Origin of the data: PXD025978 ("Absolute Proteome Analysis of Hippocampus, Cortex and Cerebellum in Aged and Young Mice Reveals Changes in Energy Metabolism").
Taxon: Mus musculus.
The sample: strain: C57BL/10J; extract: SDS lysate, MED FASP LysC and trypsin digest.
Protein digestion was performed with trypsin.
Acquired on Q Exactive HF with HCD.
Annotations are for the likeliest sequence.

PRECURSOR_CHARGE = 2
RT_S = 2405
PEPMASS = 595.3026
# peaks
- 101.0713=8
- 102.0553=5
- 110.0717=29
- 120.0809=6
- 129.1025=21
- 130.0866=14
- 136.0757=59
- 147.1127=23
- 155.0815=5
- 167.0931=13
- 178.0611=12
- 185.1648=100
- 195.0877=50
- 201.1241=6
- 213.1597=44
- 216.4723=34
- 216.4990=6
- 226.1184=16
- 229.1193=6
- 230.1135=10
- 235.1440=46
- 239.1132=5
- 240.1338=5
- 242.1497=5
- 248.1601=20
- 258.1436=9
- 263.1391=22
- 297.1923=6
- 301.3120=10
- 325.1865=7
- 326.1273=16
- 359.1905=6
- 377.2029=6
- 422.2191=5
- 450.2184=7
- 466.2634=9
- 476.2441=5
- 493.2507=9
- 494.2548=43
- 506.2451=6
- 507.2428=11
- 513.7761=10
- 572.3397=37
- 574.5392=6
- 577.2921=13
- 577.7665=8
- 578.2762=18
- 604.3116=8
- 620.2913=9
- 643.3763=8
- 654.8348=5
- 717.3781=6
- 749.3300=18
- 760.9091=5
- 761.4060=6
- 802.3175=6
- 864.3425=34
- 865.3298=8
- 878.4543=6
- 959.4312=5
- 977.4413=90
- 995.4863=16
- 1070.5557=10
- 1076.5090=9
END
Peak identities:
  147.1127 y1
  248.1601 y2
  377.2029 y3
  506.2451 y4
  620.2913 y5
  749.3300 y6
  977.4413 y8
  1076.5090 y9
  213.1597 b2
  129.1025 y1-H2O
  130.0866 y1-NH3
  359.1905 y3-H2O
  959.4312 y8-H2O
  185.1648 a2
  102.0553 Imm-E
Best hit: LVLDENEETK (99%)
Modified residues: none
Calculated mass: 1188.5874 Da
Intensity explained: 35%
Cleavages seen: 8 of 9
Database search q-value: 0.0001
Organism: Mus musculus
Residues whose order the peaks leave open: L3-D4